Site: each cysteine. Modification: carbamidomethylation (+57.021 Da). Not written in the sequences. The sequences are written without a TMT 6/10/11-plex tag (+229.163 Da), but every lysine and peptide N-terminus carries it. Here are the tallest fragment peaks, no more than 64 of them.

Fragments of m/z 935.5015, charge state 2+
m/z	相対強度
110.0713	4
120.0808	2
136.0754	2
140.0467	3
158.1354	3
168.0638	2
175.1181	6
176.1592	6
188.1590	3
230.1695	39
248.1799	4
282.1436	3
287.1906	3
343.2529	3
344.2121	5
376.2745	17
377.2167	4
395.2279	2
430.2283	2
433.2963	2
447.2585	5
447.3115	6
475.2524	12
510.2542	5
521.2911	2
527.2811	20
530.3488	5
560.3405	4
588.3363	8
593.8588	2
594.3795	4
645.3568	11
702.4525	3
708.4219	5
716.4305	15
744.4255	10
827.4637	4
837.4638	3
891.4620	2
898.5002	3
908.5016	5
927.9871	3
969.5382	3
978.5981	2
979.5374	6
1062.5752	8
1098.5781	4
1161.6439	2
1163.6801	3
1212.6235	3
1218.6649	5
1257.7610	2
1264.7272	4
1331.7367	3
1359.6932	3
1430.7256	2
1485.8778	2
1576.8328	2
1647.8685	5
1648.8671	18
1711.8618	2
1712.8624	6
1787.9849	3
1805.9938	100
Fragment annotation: 230.1695: cleaved tag; 376.2745: y(1); 716.4305: a(6); 475.2524: b(3); 645.3568: b(5); 744.4255: b(6); 588.3363: b(4); 1062.5752: y(8)-CH4SO; 447.3115: y(2); 979.5374: y(7); 708.4219: y(4); 1218.6649: y(10)-CH4SO; 447.2585: a(3); 344.2121: b(2); 908.5016: y(6); 560.3405: a(4); 594.3795: y(3); 827.4637: b(7)-CH4SO; 1098.5781: b(10)-CH4SO; 1212.6235: b(11)-CH4SO; 837.4638: y(5); 969.5382: b(9)-CH4SO; 1359.6932: b(12)-CH4SO; 898.5002: b(8)-CH4SO; 287.1906: b(1); 1161.6439: y(9)-CH4SO; 1430.7256: b(13)-CH4SO; 120.0808: Imm-F; 891.4620: b(7)
Peptide call: GGMLGVM(+15.99)AAENFAK
Confidence: 99%
Mods: oxidation on M7
Calculated mass: 1868.9894 Da
Backbone bonds with an ion: 13 of 13
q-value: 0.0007
Precursor neutral mass: 1868.988 Da
Residues the ladder does not order: none

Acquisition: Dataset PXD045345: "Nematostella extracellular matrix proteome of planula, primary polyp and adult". Biological source: Nematostella vectensis. Protein digestion was performed with trypsin. Instrument | Q Exactive.